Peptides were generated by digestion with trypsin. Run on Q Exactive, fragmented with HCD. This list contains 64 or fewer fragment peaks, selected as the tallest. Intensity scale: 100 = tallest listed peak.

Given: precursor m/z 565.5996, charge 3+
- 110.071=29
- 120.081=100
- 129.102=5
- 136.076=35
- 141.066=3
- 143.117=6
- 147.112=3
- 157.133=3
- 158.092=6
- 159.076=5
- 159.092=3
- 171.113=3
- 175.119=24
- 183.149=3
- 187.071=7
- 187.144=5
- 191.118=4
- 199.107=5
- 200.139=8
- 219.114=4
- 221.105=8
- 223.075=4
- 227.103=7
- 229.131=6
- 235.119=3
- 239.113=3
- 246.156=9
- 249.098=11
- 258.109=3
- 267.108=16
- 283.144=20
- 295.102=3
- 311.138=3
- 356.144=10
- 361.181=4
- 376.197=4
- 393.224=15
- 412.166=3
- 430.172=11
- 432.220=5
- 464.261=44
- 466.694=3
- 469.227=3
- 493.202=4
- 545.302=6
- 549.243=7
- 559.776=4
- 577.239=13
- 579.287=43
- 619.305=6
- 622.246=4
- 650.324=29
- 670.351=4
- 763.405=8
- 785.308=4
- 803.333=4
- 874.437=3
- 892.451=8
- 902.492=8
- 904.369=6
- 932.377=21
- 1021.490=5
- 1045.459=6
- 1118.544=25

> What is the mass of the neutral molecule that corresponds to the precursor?
With 1.00728 as the proton mass, (m/z − 1.00728) × 3 = 1693.777 Da.

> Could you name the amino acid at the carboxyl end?
Arginine (R)

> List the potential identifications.
FYEHPEELADAFAR
Assignment confidence: 0.99

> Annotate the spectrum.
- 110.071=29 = imm H
- 120.081=100 = imm F
- 129.102=5 = ?
- 136.076=35 = imm Y
- 141.066=3 = ?
- 143.117=6 = ?
- 147.112=3 = ?
- 157.133=3 = ?
- 158.092=6 = y1-NH3
- 159.076=5 = AD-CO internal
- 159.092=3 = ?
- 171.113=3 = ?
- 175.119=24 = y1
- 183.149=3 = ?
- 187.071=7 = AD internal
- 187.144=5 = ?
- 191.118=4 = AF-CO internal
- 199.107=5 = PE-CO internal
- 200.139=8 = ?
- 219.114=4 = AF internal
- 221.105=8 = ?
- 223.075=4 = ?
- 227.103=7 = PE internal
- 229.131=6 = y2-NH3
- 235.119=3 = HP internal
- 239.113=3 = EH-CO internal
- 246.156=9 = y2
- 249.098=11 = EH-H2O internal
- 258.109=3 = ADA internal
- 267.108=16 = EH internal
- 283.144=20 = a2
- 295.102=3 = ?
- 311.138=3 = b2
- 356.144=10 = PEE internal
- 361.181=4 = ?
- 376.197=4 = y3-NH3
- 393.224=15 = y3
- 412.166=3 = ?
- 430.172=11 = YEH internal
- 432.220=5 = ?
- 464.261=44 = y4
- 466.694=3 = b7^2+
- 469.227=3 = PEEL internal
- 493.202=4 = EHPE internal
- 545.302=6 = ?
- 549.243=7 = a4
- 559.776=4 = y10^2+
- 577.239=13 = b4
- 579.287=43 = y5
- 619.305=6 = y11-H2O^2+
- 622.246=4 = ?
- 650.324=29 = y6
- 670.351=4 = ?
- 763.405=8 = y7
- 785.308=4 = ?
- 803.333=4 = b6
- 874.437=3 = y8-H2O
- 892.451=8 = y8
- 902.492=8 = ?
- 904.369=6 = ?
- 932.377=21 = b7
- 1021.490=5 = y9
- 1045.459=6 = b8
- 1118.544=25 = y10

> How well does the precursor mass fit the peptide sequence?
Theoretical m/z = 565.5985, thus error = +2.0 ppm.

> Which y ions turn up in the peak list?
y1, y2, y3, y4, y5, y6, y7, y8, y9 and y10.

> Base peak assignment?
The m/z 120.081 peak is imm F, meaning the immonium ion of phenylalanine.

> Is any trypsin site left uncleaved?
Missed sites: 0.